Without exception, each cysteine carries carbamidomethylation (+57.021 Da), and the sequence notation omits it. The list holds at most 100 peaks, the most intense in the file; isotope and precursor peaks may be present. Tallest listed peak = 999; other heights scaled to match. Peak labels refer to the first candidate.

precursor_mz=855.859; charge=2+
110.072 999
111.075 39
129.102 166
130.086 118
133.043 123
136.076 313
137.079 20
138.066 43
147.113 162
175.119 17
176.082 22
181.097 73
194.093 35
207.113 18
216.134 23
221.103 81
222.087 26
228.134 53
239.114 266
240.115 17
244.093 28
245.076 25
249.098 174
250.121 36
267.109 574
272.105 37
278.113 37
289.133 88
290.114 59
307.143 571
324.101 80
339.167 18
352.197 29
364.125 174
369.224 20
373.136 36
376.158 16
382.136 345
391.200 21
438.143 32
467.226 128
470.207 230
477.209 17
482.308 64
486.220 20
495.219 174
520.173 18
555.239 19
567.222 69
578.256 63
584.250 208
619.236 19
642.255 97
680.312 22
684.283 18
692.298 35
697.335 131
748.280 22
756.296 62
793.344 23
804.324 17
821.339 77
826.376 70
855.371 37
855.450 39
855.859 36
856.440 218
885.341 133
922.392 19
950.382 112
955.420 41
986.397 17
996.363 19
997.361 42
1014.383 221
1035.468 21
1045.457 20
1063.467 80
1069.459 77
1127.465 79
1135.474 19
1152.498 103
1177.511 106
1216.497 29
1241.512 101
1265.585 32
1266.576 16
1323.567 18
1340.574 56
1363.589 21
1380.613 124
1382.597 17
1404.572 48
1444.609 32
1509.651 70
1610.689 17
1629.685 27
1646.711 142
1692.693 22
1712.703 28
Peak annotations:
147.113	y(1) +K
307.143	y(2) +C
470.207	y(3) +Y
584.250	y(4) +N
697.335	y(5) +L
826.376	y(6) +E
955.420	y(7) +E
1069.459	y(8) +N
1216.497	y(9) +M(+15.99)
1444.609	y(11) +DI
267.109	b(2) +HE
382.136	b(3) +D
495.219	b(4) +I
642.255	b(5) +M(+15.99)
756.296	b(6) +N
885.341	b(7) +E
1014.383	b(8) +E
1127.465	b(9) +L
1241.512	b(10) +N
1404.572	b(11) +Y
129.102	y(1)-H2O
130.086	y(1)-NH3
289.133	y(2)-H2O
290.114	y(2)-NH3
567.222	y(4)-NH3
680.312	y(5)-NH3
1152.498	y(9)-CH4SO
1265.585	y(10)-CH4SO
1380.613	y(11)-CH4SO
1509.651	y(12)-CH4SO
249.098	b(2)-H2O
364.125	b(3)-H2O
477.209	b(4)-H2O
578.256	b(5)-CH4SO
692.298	b(6)-CH4SO
821.339	b(7)-CH4SO
950.382	b(8)-CH4SO
996.363	b(8)-H2O
997.361	b(8)-NH3
1063.467	b(9)-CH4SO
1177.511	b(10)-CH4SO
1340.574	b(11)-CH4SO
239.114	a(2)
467.226	a(4)
855.859	precursor++
228.134	int(LN)
244.093	int(NE)
245.076	int(ED)
278.113	int(NY)
324.101	int(YC)
373.136	int(NEE)
391.200	int(LNY)
438.143	int(NYC)
486.220	int(NEEL)
520.173	int(M(+15.99)NEE)
110.072	imm H
133.043	imm C(cam)
136.076	imm Y
111.075	imm H iso1
137.079	imm Y iso1
240.115	a(2) iso1
Top candidate: HEDIM(+15.99)NEELNYCK
P(correct): 0.99
Modifications: oxidation on M5
Elemental formula: C70H107N19O27S2
Intensity explained: 84%
Bonds covered: 11 of 12
Neutral mass: 1709.703 Da

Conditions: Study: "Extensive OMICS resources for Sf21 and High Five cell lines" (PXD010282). Species in the dataset: Spodoptera frugiperda and Trichoplusia ni. Experimental condition: strain: Sf21; material: cells; extract: tryptic peptides, high pH reversed-phase prefractionated; method: MaxQuant Andromeda peak list, HCD FTMS. enzyme=trypsin. The peak lists were processed by MaxQuant, which moves fragments of known charge to their 1+ m/z.